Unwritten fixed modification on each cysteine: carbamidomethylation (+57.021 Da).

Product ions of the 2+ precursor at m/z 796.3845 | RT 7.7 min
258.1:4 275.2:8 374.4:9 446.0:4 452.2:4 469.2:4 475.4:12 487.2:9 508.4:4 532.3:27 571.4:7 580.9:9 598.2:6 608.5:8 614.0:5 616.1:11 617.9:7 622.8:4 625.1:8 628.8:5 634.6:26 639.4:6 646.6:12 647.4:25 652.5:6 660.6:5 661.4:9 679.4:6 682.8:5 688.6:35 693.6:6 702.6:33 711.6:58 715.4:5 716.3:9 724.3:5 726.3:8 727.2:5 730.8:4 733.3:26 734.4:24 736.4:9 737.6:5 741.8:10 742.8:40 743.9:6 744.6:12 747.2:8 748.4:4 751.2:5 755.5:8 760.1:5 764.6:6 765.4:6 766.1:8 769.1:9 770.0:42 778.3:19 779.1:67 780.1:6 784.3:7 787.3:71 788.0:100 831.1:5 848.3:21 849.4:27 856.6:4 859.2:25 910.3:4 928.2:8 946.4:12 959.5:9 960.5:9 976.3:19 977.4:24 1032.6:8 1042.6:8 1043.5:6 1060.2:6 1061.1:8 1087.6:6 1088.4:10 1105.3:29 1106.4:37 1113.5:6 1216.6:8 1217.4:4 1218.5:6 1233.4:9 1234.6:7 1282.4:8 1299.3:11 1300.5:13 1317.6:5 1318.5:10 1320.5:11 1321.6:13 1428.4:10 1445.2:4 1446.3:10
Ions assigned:
275.2: y2
374.4: y3
475.4: y4
532.3: y5
733.3: y7
848.3: y8
976.3: y9
1105.3: y10
1233.4: y11
1320.5: y12
711.6: y13 2+
487.2: b5
616.1: b6
859.2: b8
946.4: b9
1060.2: b10
1218.5: b12
1317.6: b13
258.1: y2-NH3
715.4: y7-H2O
1088.4: y10-NH3
1216.6: y11-NH3
469.2: b5-H2O
598.2: b6-H2O
726.3: b7-H2O
928.2: b9-H2O
1300.5: b13-NH3
716.3: y7-NH3 or a7
787.3: prec-H2O 2+
1234.6: y11 isotope
ID: VATSQEQDSNGTVQK, probability 99%
Mods: none; Chemical formula: C63H106N20O28; Monoisotopic mass: 1590.7485 Da; Cleavages seen: 12 of 14; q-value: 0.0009; Protein match: Phosphate-binding protein (pstF, F9ULW2); Position in protein: 185-199

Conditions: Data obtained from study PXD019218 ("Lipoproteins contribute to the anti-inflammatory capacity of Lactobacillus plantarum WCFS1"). This one is from Lactiplantibacillus plantarum WCFS1. Recorded for this sample: strain: WCFS1; material: culture supernatant proteins; medium: chemically defined medium; extract: TCA precipitation, SDS-PAGE gel slices; genotype: lgt deletion mutant; fraction: gel slice 5. The peptides result from digestion with trypsin. Mass spectrometer: LTQ Orbitrap. Fragmentation method: CID. Fragment masses are of low resolution, good to about 0.5 m/z.